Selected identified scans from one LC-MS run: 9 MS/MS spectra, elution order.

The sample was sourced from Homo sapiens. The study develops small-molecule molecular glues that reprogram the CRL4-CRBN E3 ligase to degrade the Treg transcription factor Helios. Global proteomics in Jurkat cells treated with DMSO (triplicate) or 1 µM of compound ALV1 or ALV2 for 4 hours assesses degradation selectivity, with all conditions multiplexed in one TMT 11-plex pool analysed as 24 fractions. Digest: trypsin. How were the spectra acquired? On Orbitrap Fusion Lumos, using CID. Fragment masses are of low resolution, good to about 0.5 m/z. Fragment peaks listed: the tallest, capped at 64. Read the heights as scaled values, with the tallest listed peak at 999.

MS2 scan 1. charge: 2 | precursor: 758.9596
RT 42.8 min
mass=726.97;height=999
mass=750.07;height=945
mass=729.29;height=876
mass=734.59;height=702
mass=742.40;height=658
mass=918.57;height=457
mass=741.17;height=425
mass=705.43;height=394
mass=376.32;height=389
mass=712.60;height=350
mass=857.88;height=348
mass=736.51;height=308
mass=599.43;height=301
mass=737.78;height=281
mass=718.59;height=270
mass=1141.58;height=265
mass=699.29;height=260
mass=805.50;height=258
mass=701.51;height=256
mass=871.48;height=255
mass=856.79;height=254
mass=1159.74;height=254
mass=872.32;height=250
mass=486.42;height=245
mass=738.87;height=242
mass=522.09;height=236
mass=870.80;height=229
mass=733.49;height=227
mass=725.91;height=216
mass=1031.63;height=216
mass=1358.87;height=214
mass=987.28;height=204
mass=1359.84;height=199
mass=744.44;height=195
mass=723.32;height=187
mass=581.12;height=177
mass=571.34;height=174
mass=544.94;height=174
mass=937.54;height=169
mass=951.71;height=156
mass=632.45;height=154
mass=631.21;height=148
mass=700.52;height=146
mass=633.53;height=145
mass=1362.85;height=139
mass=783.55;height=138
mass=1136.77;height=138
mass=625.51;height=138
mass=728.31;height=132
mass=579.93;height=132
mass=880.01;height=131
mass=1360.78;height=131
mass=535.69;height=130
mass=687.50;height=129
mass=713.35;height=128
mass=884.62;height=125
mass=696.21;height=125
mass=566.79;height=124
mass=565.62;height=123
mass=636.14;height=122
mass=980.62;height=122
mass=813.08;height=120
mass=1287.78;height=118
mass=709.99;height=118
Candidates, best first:
* [+229.1629]-QQIIATQEK[+229.1629] - 99%
Annotation:
mz,ion
376.32,y1
734.59,y4
805.50,y5
918.57,y6
1031.63,y7
1159.74,y8
486.42,b2
599.43,b3
712.60,b4
783.55,b5
884.62,b6
571.34,a3 or y8-H2O(2+)
750.07,precursor-H2O(2+)

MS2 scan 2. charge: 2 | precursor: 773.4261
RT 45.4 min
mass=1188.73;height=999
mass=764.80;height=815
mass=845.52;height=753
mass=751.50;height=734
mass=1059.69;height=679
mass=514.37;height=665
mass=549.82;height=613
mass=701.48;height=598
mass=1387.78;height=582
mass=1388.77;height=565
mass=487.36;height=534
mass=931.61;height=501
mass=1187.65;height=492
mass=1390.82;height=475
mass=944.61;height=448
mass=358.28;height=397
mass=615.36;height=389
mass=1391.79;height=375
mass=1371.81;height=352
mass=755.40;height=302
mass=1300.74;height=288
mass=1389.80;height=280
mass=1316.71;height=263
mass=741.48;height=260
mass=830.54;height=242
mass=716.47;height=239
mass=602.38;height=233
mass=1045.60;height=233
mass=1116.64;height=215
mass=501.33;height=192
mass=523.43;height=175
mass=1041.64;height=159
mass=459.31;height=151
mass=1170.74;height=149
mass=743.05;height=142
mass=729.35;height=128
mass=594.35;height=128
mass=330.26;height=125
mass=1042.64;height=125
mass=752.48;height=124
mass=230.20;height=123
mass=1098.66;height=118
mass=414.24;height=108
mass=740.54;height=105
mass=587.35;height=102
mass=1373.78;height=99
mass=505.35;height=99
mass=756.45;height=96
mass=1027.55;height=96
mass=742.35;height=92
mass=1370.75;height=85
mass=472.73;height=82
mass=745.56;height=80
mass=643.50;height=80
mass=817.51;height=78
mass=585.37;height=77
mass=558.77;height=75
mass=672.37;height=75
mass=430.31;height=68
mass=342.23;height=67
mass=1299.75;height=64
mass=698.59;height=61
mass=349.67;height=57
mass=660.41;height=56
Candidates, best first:
* [+229.1629]-QEQTEVTAALAR - 99%
Annotation:
mz,ion
430.31,y4
501.33,y5
602.38,y6
701.48,y7
830.54,y8
931.61,y9
1059.69,y10
1188.73,y11
358.28,b1
487.36,b2
615.36,b3
716.47,b4
845.52,b5
944.61,b6
1045.60,b7
1116.64,b8
1187.65,b9
1300.74,b10
1371.81,b11
585.37,y6-NH3
1041.64,y10-H2O
698.59,b4-H2O
1027.55,b7-H2O
1098.66,b8-H2O
330.26,a1
459.31,a2
587.35,a3
817.51,a5
1170.74,b9-NH3 or y11-H2O
764.80,precursor-H2O(2+)

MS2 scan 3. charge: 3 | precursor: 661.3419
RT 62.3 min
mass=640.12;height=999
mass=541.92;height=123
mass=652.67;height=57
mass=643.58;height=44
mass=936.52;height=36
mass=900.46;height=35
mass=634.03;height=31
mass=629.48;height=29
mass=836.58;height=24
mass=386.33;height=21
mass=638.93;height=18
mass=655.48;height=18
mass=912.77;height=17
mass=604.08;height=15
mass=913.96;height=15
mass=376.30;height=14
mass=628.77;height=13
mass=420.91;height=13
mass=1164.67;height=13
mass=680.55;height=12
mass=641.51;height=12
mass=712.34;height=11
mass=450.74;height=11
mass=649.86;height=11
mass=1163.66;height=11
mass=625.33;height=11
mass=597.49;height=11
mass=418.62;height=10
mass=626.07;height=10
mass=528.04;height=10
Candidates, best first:
* [+229.1629]-GGRPNELEPPM[+15.9949]PTWR - 90%
Annotation:
mz,ion
900.46,y7
541.92,b8(2+)
936.52,b7-NH3

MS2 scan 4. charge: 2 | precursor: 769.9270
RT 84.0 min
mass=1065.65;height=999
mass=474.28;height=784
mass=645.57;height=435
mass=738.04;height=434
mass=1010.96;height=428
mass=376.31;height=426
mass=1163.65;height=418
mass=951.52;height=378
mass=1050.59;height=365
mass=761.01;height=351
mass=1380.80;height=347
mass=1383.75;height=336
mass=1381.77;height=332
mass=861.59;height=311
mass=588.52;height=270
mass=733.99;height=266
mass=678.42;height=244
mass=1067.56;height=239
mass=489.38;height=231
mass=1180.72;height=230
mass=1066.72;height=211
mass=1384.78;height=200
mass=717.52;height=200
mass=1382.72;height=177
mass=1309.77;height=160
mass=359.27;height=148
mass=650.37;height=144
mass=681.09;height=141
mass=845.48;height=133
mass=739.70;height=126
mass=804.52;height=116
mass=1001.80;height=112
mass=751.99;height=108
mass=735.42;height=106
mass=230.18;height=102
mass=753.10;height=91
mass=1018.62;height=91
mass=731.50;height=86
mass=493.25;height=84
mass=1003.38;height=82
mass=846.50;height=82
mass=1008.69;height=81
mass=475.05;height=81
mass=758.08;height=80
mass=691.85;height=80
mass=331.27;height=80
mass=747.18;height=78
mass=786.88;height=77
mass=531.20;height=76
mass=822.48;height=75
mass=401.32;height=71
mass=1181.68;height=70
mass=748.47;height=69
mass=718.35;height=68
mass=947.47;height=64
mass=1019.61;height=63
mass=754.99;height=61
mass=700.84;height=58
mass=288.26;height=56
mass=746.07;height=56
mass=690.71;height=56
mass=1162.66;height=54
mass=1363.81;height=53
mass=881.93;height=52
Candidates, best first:
* [+229.1629]-EDGFGSEVIK[+229.1629] - 99%
Annotation:
mz,ion
376.31,y1
489.38,y2
588.52,y3
717.52,y4
804.52,y5
861.59,y6
1008.69,y7
1065.65,y8
1180.72,y9
359.27,b1
474.28,b2
531.20,b3
678.42,b4
735.42,b5
822.48,b6
951.52,b7
1050.59,b8
1163.65,b9
1162.66,y9-H2O
331.27,a1
650.37,a4
761.01,precursor-H2O(2+)
718.35,y4 13C
1066.72,y8 13C
1181.68,y9 13C

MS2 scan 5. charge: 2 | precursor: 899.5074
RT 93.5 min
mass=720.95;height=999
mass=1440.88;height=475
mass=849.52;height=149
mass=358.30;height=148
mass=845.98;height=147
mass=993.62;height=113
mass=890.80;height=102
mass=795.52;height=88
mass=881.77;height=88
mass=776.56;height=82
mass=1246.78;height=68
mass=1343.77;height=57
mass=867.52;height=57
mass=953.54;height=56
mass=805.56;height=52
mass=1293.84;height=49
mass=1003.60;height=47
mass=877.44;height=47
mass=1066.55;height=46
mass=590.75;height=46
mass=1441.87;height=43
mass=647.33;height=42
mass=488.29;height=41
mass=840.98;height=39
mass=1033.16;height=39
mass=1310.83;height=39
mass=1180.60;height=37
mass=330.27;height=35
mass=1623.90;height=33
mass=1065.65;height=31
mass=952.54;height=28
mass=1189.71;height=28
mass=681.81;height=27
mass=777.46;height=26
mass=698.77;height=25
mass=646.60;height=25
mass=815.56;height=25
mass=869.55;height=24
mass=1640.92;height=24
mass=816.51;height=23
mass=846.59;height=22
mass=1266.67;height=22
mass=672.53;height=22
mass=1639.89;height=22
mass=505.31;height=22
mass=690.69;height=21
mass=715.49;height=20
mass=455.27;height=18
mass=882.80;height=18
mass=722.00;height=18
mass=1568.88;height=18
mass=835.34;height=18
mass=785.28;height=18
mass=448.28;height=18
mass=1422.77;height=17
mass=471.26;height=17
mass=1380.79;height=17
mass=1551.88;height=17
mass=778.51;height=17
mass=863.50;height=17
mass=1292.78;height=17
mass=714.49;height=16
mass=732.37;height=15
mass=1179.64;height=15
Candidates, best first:
* [+229.1629]-QPPGPVPTPPLPSER - 99%
Annotation:
mz,ion
488.29,y4
795.52,y7
993.62,y9
1189.71,y11
1246.78,y12
1343.77,y13
672.53,y13(2+)
1440.88,y14
720.95,y14(2+)
358.30,b1
805.56,b6
1003.60,b8
1310.83,b11
1623.90,b14
1292.78,b11-H2O
1293.84,b11-NH3
330.27,a1
890.80,precursor-H2O(2+)
1441.87,y14 13C

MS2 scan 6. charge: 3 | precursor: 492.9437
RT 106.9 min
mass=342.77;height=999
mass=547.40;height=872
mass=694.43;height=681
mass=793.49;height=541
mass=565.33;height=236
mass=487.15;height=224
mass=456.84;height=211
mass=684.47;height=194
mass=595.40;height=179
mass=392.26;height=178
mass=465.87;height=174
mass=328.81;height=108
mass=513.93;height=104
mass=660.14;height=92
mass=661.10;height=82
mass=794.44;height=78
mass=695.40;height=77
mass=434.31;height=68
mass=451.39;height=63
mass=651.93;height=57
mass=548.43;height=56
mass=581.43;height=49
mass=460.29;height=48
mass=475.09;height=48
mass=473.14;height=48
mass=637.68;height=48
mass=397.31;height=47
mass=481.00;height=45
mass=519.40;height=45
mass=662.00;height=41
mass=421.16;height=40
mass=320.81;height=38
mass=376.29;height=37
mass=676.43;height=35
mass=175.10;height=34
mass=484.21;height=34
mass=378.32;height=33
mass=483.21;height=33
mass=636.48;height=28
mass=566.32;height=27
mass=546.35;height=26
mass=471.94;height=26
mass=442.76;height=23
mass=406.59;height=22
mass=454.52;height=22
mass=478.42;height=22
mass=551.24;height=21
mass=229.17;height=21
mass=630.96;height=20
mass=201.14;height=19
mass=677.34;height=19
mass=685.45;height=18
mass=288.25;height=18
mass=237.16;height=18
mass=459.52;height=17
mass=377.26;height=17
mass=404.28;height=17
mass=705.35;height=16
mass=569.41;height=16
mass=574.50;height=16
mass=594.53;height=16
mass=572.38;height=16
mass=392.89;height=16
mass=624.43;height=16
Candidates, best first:
* [+229.1629]-GFLHVENYLR - 99%
Annotation:
mz,ion
175.10,y1
451.39,y3
565.33,y4
694.43,y5
793.49,y6
397.31,y6(2+)
465.87,y7(2+)
547.40,b3
684.47,b4
342.77,b4(2+)
392.26,b5(2+)
595.40,b8(2+)
651.93,b9(2+)
676.43,y5-H2O
519.40,a3
456.84,b6(2+) or y7-H2O(2+)
487.15,precursor-H2O(3+)
566.32,y4 13C
677.34,y5-H2O 13C
685.45,b4 13C
695.40,y5 13C
794.44,y6 13C

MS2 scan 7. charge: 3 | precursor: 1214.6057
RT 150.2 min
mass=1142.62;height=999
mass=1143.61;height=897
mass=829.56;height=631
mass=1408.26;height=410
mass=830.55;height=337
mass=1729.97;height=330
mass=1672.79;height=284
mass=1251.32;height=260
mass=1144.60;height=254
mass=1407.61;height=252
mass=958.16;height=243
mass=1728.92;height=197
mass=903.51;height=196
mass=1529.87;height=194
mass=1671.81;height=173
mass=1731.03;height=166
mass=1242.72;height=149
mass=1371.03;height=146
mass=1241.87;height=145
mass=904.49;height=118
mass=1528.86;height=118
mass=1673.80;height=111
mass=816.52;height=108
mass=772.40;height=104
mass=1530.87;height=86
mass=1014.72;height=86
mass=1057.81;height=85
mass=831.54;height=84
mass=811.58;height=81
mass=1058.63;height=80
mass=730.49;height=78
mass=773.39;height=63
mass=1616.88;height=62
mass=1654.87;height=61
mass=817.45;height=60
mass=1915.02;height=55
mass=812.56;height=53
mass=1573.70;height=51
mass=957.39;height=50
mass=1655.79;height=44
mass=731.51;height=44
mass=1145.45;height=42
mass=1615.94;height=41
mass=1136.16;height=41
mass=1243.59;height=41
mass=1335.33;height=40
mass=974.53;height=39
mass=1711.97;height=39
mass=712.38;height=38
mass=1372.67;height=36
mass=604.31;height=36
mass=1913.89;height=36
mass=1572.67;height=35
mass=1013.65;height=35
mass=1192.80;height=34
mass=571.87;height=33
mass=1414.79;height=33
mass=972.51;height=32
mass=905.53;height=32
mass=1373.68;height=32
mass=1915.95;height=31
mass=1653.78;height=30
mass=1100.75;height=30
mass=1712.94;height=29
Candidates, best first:
* [+229.1629]-ALSQTVPSSGTNGVSLPADC[+57.0215]TGAVPAASPDTAAWR - 90%
Annotation:
mz,ion
604.31,y5
816.52,y7
903.51,y8
974.53,y9
1142.62,y11
571.87,y11(2+)
1913.89,y19
1057.81,y21(2+)
1407.61,y29(2+)
730.49,b5
829.56,b6
1013.65,b8
1100.75,b9
1372.67,b12
1528.86,b14
1615.94,b15
1728.92,b16
712.38,b5-H2O
811.58,b6-H2O
1711.97,b16-NH3
1241.87,b24-H2O(2+) or y12
731.51,b5 13C
817.45,y7 13C
830.55,b6 13C
904.49,y8 13C
1143.61,y11 13C
1373.68,b12 13C
1712.94,b16-NH3 13C

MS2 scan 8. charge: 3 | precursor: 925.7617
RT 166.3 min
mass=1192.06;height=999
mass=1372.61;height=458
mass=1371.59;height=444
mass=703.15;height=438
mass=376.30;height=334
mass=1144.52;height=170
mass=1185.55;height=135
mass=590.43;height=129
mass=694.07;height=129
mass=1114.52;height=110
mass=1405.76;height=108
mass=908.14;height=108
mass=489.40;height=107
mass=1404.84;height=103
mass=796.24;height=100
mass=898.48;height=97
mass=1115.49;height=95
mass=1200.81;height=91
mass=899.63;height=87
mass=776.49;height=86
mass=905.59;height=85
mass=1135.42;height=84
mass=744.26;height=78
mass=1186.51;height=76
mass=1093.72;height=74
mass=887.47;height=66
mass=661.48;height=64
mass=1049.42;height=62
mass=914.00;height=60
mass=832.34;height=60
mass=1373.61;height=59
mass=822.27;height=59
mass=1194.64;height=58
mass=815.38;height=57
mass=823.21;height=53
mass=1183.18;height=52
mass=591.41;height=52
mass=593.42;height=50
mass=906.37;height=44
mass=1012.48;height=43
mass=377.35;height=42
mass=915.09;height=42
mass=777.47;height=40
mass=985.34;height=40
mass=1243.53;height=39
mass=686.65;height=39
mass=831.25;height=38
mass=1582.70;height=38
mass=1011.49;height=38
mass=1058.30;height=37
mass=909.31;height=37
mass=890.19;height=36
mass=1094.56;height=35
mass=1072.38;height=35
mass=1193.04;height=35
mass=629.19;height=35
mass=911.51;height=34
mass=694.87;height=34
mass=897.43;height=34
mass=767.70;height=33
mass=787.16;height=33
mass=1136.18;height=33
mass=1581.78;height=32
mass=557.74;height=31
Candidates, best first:
* [+229.1629]-MDWC[+57.0215]YEAGEPLC[+57.0215]EEDATLK[+229.1629] - 99%
Annotation:
mz,ion
376.30,y1
489.40,y2
590.43,y3
661.48,y4
776.49,y5
905.59,y6
1194.64,y8
1404.84,y10
703.15,y10(2+)
796.24,y12(2+)
985.34,b5
1114.52,b6
1185.55,b7
1371.59,b9
1581.78,b11
1093.72,b16(2+)
1200.81,b18(2+)
694.07,y10-H2O(2+)
1135.42,b17-H2O(2+) or b17-NH3(2+)
377.35,y1 13C
591.41,y3 13C
777.47,y5 13C
1115.49,b6 13C
1186.51,b7 13C
1372.61,b9 13C
1405.76,y10 13C
1582.70,b11 13C

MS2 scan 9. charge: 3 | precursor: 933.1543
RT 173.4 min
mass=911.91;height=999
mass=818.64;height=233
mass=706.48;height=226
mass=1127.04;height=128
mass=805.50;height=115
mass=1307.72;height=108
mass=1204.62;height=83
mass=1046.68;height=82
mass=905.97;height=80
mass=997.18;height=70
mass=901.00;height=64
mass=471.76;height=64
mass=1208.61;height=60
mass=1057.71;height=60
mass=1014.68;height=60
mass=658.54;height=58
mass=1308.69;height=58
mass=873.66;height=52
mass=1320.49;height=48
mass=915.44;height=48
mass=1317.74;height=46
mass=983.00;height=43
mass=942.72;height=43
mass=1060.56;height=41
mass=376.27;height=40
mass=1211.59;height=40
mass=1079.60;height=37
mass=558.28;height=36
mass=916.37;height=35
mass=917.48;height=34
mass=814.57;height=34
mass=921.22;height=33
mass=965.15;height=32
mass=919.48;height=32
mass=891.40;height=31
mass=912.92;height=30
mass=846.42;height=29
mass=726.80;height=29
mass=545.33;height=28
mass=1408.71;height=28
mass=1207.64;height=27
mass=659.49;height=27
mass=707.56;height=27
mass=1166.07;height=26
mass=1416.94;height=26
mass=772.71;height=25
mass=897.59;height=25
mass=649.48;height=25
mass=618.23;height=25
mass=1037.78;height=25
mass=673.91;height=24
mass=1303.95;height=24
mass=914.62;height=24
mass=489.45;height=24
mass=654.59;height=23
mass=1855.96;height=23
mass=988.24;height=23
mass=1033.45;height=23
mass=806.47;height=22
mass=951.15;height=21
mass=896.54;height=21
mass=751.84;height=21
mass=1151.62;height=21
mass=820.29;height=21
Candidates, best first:
* [+229.1629]-LQTSLTC[+57.0215]NSM[+15.9949]VLFDHVGC[+57.0215]LK[+229.1629] - 99%
Annotation:
mz,ion
376.27,y1
489.45,y2
649.48,y3
706.48,y4
805.50,y5
942.72,y6
1057.71,y7
1204.62,y8
1317.74,y9
1416.94,y10
772.71,b5
873.66,b6
1033.45,b7
1855.96,b14
997.18,b15(2+)
1046.68,b16(2+)
1211.59,b19(2+)
707.56,y4 13C
806.47,y5 13C